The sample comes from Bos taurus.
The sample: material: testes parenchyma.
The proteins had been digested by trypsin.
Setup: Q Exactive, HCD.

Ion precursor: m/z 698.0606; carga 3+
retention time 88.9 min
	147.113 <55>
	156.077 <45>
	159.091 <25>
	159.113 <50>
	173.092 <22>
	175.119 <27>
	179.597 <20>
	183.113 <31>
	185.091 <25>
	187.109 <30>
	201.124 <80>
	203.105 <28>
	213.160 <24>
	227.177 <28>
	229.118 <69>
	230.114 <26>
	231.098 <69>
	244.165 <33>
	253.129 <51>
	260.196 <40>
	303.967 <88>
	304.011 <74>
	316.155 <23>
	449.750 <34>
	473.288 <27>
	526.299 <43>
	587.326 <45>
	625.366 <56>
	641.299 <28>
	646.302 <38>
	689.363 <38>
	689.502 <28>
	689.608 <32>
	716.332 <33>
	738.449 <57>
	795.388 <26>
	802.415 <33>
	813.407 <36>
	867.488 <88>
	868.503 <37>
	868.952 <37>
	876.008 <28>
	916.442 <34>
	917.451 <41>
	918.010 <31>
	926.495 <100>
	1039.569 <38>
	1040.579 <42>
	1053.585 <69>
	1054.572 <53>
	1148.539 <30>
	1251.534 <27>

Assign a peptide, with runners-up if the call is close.
TELPRDTLLSVEIVHELK
Reliability: secure, 99%
Runners-up: none

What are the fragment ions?
ion	m/z
y1	147.113
a2	203.105
b2	231.098
y2	260.196
y4	526.299
y5	625.366
y6	738.449
b7-H2O	795.388
b7	813.407
y7	867.488
b8	926.495
b9	1039.569
b9 13C	1040.579
y9	1053.585

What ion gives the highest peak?
The ion at m/z 926.495 is b8, corresponding to the first 8 residues (TELPRDTL), charge 1+.